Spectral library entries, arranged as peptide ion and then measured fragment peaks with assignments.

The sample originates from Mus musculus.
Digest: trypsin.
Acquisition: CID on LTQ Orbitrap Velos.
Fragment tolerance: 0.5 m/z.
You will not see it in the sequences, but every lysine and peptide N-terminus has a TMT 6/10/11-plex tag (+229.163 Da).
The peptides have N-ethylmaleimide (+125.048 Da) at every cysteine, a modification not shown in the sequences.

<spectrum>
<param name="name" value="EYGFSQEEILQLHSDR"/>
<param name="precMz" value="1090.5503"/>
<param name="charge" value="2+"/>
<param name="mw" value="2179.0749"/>
<mzs>359.29 514.26 522.24 579.36 627.37 698.25 726.36 755.36 813.41 868.51 941.36 981.51 982.66 987.48 1003.53 1012.18 1013.03 1051.52 1060.40 1070.48 1072.34 1073.21 1081.66 1082.57 1110.59 1195.63 1199.45 1200.50 1239.55 1312.49 1367.68 1425.70 1454.65 1553.63 1554.69 1601.69 1658.68 1666.70 1803.79 1821.77</mzs>
<intensities>0.26 0.48 0.37 0.37 0.37 0.35 0.46 0.30 0.33 0.72 0.37 0.50 0.28 0.21 0.21 0.27 0.20 0.30 0.55 0.56 0.22 0.57 0.73 0.27 0.53 0.27 0.93 0.36 0.43 1.00 0.31 0.66 0.82 0.78 0.22 0.27 0.77 0.78 0.34 0.77</intensities>
<ion>"b1" "y4" "b2" "b3" "y5" "" "b4" "y6" "b5" "y7" "b6" "y8" "y8 M+1" "" "b15^2" "" "" "" "" "b7" "" "" "precursor-H2O^2" "" "y9" "" "b8" "b8 M+1" "y10" "b9" "y11" "b10" "y12" "b11" "b11 M+1" "y13" "y14" "b12" "b13" "y15"</ion>
</spectrum>
ID confidence: 99%

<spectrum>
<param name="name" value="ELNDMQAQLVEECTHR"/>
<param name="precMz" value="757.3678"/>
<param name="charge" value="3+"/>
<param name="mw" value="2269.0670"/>
<mzs>416.74 480.75 516.30 593.67 636.87 641.33 655.97 685.51 686.42 696.24 697.37 698.29 701.30 702.41 705.24 706.76 718.43 721.18 722.22 723.24 724.19 729.30 739.29 740.24 741.21 748.52 770.33 785.43 832.41 899.30 900.19 960.39 998.37 999.42 1013.24 1014.03 1031.49 1111.43 1159.53 1239.39</mzs>
<intensities>0.14 0.19 0.33 0.08 0.34 0.12 0.10 0.18 0.87 0.14 0.09 0.13 0.38 0.11 0.09 0.75 0.10 0.13 0.31 0.24 0.09 0.12 0.52 1.00 0.12 0.27 0.15 0.14 0.22 0.56 0.10 0.19 0.42 0.11 0.66 0.10 0.12 0.22 0.12 0.09</intensities>
<ion>"" "" "b7^2" "" "b9^2" "y4" "y10^2" "" "b10^2" "" "" "" "b4" "b4 M+1" "" "" "" "" "" "" "" "" "" "" "" "" "y5" "y12^2" "b5" "y6" "y6 M+1" "b6" "y7" "y7 M+1" "" "" "b7" "y8" "b8" "y9"</ion>
</spectrum>
ID confidence: 99%

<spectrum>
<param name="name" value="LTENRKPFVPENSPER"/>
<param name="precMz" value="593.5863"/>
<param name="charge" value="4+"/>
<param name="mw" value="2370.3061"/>
<mzs>230.17 391.69 401.15 414.85 482.44 487.95 506.17 515.41 548.26 555.31 572.30 573.31 574.32 578.60 581.52 582.54 584.73 585.38 586.56 587.75 600.52 602.30 628.92 648.64 651.89 657.95 677.47 703.32 714.69 723.12 723.92 727.33 733.35 738.92 739.85 764.02 765.11 772.67 828.34 829.43</mzs>
<intensities>0.08 0.09 0.13 0.09 0.15 0.13 0.38 0.38 0.16 0.08 0.09 0.48 0.14 0.11 0.13 0.16 0.16 0.08 0.12 0.08 0.26 0.12 0.22 0.09 0.11 0.28 0.10 0.11 0.17 0.12 0.15 0.08 1.00 0.70 0.25 0.17 0.10 0.23 0.29 0.13</intensities>
<ion>"" "" "y3" "y7^2" "" "" "" "b9^3" "" "b3-H2O" "" "b3" "b3 M+1" "" "" "" "" "y5-NH3" "y10^2" "" "" "y5" "" "" "" "" "" "" "" "b8^2" "" "" "b15^3" "" "" "" "" "b9^2" "y7" "y7 M+1"</ion>
</spectrum>
ID confidence: 99%